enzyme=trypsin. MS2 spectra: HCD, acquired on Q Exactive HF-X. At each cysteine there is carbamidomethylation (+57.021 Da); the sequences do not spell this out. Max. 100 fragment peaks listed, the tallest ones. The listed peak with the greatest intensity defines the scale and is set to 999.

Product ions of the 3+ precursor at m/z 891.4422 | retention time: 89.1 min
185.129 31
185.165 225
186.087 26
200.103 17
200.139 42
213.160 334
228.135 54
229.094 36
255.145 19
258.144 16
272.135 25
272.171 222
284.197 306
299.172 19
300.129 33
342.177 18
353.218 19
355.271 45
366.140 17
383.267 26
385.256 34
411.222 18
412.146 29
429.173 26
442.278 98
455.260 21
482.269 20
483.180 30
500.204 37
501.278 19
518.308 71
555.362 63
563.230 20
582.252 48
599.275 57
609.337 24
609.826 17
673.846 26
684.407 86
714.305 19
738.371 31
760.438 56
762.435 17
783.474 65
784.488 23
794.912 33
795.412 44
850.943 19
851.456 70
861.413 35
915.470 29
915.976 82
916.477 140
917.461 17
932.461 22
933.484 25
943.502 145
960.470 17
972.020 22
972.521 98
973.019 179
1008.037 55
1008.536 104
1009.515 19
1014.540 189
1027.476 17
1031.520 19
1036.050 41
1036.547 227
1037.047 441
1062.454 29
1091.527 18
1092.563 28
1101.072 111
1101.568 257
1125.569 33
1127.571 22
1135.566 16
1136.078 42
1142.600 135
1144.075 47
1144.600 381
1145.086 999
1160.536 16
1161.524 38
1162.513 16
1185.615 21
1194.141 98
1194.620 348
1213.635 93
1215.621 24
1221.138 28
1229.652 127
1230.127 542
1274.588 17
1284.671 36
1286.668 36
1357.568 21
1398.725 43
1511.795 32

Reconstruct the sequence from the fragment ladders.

The precursor's neutral mass is 2671.305 Da, given m/z 891.4422 and charge 3+.

From the C-terminus, the y series, with water plus one proton (19.018) as its origin:
y2 272.171: +253.153 = a gap (could be P + R, in either order)
y3 385.256: +113.085 = L/I
y4 442.278: +57.022 = G
y5 555.362: +113.084 = L/I
y6 684.407: +129.045 = E
y7 783.474: +99.067 = V
y8 943.502: +160.028 = C(+57.02)
y9 1014.540: +71.038 = A
y10 1142.600: +128.060 = Q
y11 1213.635: +71.035 = A
y12 1284.671: +71.036 = A
y13 1398.725: +114.054 = N
y14 1511.795: +113.070 = L/I
Taking the last y ion from MH+ leaves 1160.52 = a gap, not read here

b ions in order from the N-terminus, measured from a proton (1.007):
b? 229.094: +228.087 = a gap (could be M + P, or N + N, in either order)
b? 300.129: +71.035 = A
b? 429.173: +129.044 = E
b? 599.275: +170.102 = a gap (could be A + V, or G + L/I, in either order)
b? 714.305: +115.030 = D
b? 1062.454: +348.149 = a gap, not read here
b? 1161.524: +99.070 = V

Partial sequence: (228.087 Da)AE(170.102 Da)D(348.149 Da)VLNAAQACVELGL(253.153 Da). L is written for L/I.

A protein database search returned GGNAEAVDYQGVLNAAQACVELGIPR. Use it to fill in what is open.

228.087 = GGN (calculated 228.086)
170.102 = AV (calculated 170.106)
348.149 = YQG (calculated 348.143)
253.153 = PR (calculated 253.154)
Its calculated mass is 2671.302 Da, and the precursor gives 2671.305.

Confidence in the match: 0.99
What each peak is:
| m/z | ion |
|---|---|
| 272.171 | y2 |
| 1014.540 | y9 |
| 943.502 | y8 |
| 1142.600 | y10 |
| 442.278 | y4 |
| 1213.635 | y11 |
| 684.407 | y6 |
| 783.474 | y7 |
| 555.362 | y5 |
| 599.275 | b7 |
| 582.252 | b7-NH3 |
| 1398.725 | y13 |
| 1161.524 | b12 |
| 1284.671 | y12 |
| 229.094 | b3 |
| 385.256 | y3 |
| 300.129 | b4 |
| 1125.569 | y10-NH3 |
| 1511.795 | y14 |
| 483.180 | b6-NH3 |
| 412.146 | b5-NH3 |
| 1062.454 | b11 |
| 429.173 | b5 |
| 272.135 | a4 |
| 255.145 | y2-NH3 |
| 714.305 | b8 |
| 299.172 | int LNA |
| 342.177 | int AAQA |
| 1274.588 | b13 |
Looks chimeric with: VLAVSEGALEILEEQRGDIEPVFR/3 at m/z 890.48, with b2 213.160, b3 284.197, b4 383.267, y4 518.308, y6 760.438